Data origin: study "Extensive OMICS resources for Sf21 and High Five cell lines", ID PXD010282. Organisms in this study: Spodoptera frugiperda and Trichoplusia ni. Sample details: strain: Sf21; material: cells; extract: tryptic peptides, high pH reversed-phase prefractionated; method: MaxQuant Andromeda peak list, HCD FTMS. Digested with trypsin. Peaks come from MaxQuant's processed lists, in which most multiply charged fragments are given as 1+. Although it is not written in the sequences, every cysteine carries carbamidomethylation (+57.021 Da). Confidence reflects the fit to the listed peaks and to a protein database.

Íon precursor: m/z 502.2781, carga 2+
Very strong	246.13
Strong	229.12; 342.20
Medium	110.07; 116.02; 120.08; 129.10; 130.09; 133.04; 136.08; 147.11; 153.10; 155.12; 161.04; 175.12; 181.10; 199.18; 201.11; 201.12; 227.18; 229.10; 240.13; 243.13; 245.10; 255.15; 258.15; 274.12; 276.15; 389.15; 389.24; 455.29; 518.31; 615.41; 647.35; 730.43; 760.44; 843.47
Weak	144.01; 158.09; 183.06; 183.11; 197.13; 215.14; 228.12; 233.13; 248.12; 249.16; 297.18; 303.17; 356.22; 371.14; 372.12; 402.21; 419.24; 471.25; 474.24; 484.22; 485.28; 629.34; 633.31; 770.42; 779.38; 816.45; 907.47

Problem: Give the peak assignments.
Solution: 129.10 [y1-H2O], 130.09 [y1-NH3], 133.04 [a1], 147.11 [y1], 246.13 [a2], 258.15 [y2-H2O], 274.12 [b2], 276.15 [y2], 342.20 [int. IDI], 356.22 [int. LIE], 371.14 [b3-H2O], 389.15 [b3], 389.24 [y3], 455.29 [int. IDIL], 484.22 [b4-H2O], 615.41 [y5], 730.43 [y6]

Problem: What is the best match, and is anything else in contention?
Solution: CIDILIEK (prob. 0.99)

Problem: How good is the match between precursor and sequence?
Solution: The theoretical m/z is 502.2783, which gives an error of -0.3 ppm.

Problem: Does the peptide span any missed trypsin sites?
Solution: Zero missed sites.

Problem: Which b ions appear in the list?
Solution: b2 and b3.